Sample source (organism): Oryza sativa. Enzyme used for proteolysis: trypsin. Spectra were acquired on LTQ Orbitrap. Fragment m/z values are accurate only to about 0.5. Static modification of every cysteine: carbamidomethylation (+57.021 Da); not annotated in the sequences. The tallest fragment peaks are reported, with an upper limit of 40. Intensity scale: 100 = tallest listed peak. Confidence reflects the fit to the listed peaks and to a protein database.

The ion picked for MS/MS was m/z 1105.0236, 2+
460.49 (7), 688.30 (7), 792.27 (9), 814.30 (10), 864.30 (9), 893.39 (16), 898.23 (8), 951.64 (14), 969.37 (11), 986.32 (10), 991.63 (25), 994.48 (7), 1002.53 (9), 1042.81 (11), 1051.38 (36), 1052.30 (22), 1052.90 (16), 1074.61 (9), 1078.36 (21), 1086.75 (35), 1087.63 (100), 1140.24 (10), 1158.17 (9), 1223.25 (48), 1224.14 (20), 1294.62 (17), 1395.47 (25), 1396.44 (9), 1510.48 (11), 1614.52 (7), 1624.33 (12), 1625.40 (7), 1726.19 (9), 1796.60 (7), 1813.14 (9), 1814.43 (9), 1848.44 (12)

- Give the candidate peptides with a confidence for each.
  QVANATNDTAGDGTTCATVLTK (very strong)

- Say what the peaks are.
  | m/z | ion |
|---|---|
| 792.27 | y7 |
| 893.39 | y8 +T |
| 994.48 | y9 +T |
| 1051.38 | y10 +G |
| 1223.25 | y12 +GD |
| 1294.62 | y13 +A |
| 1395.47 | y14 +T |
| 1510.48 | y15 +D |
| 1624.33 | y16 +N |
| 1796.60 | y18 +AT |
| 991.63 | y20++ +AN |
| 814.30 | b8 |
| 986.32 | b10 +TA |
| 1158.17 | b12 +GD |
| 1848.44 | b19 |
| 898.23 | b9-NH3 |
| 969.37 | b10-NH3 |
| 1140.24 | b12-H2O |
| 1052.30 | y10 13C |
| 1224.14 | y12 13C |
| 1396.44 | y14 13C |
| 1625.40 | y16 13C |

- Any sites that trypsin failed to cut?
  The peptide contains none.

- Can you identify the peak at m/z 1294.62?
  m/z 1294.62 = y13; the last 13 residues (AGDGTTCATVLTK), charge 1+.

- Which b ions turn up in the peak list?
  b8, b10, b12 and b19.

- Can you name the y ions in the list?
  y7, y8, y9, y10, y12, y13, y14, y15, y16, y18 and y20.